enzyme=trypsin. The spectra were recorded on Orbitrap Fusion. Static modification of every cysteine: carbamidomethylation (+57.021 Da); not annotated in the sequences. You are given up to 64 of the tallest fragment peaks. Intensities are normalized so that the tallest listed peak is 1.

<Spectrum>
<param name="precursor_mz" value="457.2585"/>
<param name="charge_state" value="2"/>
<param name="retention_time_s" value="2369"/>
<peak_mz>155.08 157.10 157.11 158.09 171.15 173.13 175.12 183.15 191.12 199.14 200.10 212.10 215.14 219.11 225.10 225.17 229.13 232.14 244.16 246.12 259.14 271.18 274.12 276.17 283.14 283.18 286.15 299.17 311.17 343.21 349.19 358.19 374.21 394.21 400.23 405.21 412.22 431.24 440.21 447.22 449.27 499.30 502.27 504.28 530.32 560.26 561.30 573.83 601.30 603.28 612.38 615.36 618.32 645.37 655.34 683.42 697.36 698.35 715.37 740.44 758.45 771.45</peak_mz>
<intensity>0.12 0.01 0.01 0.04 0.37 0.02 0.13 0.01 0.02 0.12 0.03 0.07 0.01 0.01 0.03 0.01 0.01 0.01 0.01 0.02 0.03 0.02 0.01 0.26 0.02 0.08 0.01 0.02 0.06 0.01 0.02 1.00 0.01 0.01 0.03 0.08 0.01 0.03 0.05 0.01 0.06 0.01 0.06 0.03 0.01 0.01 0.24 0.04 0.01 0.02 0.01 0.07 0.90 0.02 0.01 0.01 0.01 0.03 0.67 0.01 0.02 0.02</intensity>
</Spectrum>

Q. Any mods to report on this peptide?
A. No, none to report.

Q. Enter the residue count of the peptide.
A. A total of 9 residues.

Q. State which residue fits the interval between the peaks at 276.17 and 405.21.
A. Spacing 129.04 -> glutamate (E), residue mass 129.04.

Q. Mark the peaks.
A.
* 175.12 = y1
* 276.17 = y2
* 405.21 = y3
* 504.28 = y4
* 561.30 = y5
* 618.32 = y6
* 715.37 = y7
* 358.19 = y7^2+
* 199.14 = b2
* 157.11 = y1-H2O
* 158.09 = y1-NH3
* 259.14 = y2-NH3
* 601.30 = y6-NH3
* 697.36 = y7-H2O
* 698.35 = y7-NH3
* 349.19 = y7-H2O^2+
* 171.15 = a2
* 155.08 = PG internal
* 157.10 = GV internal
* 212.10 = PGG internal
* 311.17 = VPGG internal
* 440.21 = PGGVE internal

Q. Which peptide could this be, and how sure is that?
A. VVPGGVETR (confidence 99%)

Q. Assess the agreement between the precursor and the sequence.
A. The m/z should be 457.2587 in theory, so the error is -0.5 ppm.